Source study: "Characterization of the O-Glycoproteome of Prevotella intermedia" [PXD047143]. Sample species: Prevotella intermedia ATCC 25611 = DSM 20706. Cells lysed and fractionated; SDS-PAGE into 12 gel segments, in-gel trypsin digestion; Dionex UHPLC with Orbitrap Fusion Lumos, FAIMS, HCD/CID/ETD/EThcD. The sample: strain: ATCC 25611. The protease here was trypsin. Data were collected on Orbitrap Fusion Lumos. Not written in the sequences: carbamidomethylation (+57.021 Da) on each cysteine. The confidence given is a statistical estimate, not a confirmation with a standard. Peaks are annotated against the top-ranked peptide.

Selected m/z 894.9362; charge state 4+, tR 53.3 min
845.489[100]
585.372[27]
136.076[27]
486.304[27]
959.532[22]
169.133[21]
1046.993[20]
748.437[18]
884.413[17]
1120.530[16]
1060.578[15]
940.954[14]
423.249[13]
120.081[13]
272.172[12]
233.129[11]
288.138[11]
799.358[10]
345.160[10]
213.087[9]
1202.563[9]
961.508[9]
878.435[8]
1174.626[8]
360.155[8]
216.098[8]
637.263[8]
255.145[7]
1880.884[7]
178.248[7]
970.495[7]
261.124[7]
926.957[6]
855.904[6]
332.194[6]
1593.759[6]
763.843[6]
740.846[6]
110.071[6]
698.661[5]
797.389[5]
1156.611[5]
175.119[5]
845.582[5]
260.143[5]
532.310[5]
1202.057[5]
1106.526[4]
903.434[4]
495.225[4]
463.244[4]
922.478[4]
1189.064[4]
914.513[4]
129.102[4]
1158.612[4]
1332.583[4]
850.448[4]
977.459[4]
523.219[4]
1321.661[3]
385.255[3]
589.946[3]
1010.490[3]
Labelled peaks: 110.071 = H immonium, 120.081 = F immonium, 129.102 = a1, 136.076 = Y immonium, 175.119 = y1, 213.087 = internal PD, 216.098 = internal NT, 233.129 = internal PY-28, 255.145 = y2-17, 260.143 = a2, 261.124 = internal PY, 272.172 = y2, 288.138 = b2, 345.160 = b3, 360.155 = internal PDF, 385.255 = y3, 423.249 = y7^2, 486.304 = y4, 523.219 = internal PDFY, 585.372 = y5, 589.946 = b16^3, 637.263 = internal PDFYN, 748.437 = y6, 763.843 = b13^2, 799.358 = b14^2, 845.489 = y7, 855.904 = b15^2, 884.413 = b16^2, 940.954 = b17^2, 959.532 = y8, 1046.993 = b19^2, 1060.578 = y9, 1120.530 = b20^2, 1156.611 = y10-18, 1174.626 = y10, 1202.057 = b21^2, 1202.563 = b21^2 13C, 1332.583 = b11, 1880.884 = b17
Leading candidate: (carb)-LMGMGIFCHELGHALGLPDFYNTNPYVTLPR
Match probability: 0.75